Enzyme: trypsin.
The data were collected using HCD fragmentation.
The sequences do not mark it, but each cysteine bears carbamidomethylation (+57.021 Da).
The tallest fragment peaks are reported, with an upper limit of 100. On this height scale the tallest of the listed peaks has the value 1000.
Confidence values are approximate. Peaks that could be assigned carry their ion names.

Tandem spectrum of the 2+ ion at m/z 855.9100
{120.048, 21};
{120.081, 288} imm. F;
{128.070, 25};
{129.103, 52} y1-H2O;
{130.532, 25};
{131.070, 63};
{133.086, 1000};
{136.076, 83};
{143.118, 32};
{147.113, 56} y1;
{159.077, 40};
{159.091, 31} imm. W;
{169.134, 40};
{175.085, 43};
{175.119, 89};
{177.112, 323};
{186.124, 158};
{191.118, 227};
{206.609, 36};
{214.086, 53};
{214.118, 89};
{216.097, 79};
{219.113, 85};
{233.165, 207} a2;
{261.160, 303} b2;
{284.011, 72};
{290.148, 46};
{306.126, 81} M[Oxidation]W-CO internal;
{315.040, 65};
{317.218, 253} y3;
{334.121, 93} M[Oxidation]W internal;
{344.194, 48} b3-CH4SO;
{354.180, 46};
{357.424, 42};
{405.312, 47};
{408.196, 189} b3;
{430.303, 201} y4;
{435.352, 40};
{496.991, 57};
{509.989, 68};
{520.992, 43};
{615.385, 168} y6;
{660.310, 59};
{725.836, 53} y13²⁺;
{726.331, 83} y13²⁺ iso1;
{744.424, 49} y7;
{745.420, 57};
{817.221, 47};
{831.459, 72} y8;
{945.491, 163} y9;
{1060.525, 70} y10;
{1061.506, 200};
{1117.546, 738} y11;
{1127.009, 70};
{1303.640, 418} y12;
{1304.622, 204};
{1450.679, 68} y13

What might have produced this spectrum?
1. LFM[Oxidation]WGDNSEGQIGLK (confident)

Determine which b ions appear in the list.
b2 and b3.

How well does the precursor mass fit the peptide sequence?
Calculated m/z 855.9114 implies an error of -1.7 ppm.

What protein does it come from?
X-linked retinitis pigmentosa GTPase regulator (RPGR, Q92834), residues 161 to 175.